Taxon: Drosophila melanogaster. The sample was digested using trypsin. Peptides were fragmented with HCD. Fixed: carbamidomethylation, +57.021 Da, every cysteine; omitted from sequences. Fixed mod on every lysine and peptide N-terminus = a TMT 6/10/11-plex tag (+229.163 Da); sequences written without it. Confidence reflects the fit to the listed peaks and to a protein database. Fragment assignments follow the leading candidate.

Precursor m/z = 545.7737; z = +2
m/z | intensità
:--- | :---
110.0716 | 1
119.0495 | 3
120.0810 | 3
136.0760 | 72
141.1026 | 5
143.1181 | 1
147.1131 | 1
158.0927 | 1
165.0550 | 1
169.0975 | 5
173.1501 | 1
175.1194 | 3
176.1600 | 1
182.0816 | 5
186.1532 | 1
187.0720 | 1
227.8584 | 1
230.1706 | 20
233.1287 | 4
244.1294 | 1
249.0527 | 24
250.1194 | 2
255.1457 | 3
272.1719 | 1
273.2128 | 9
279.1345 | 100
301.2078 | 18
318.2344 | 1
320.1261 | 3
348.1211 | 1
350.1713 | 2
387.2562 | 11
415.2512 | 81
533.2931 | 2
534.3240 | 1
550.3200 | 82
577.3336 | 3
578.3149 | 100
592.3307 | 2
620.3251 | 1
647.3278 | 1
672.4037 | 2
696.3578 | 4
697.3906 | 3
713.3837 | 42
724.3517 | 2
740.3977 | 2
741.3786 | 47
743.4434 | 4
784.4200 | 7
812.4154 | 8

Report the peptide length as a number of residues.
Its length is 7 residues.

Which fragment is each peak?
  182.0816 y1
  279.1345 y2
  350.1713 y3
  301.2078 b1
  415.2512 b2
  578.3149 b3
  741.3786 b4
  812.4154 b5
  724.3517 b4-NH3
  273.2128 a1
  387.2562 a2
  550.3200 a3
  713.3837 a4
  784.4200 a5
  141.1026 internal AP-CO
  169.0975 internal AP
  136.0760 immonium Y
  230.1706 tag ion

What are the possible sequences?
1. ANYYAPY, 99%

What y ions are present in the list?
y1, y2 and y3.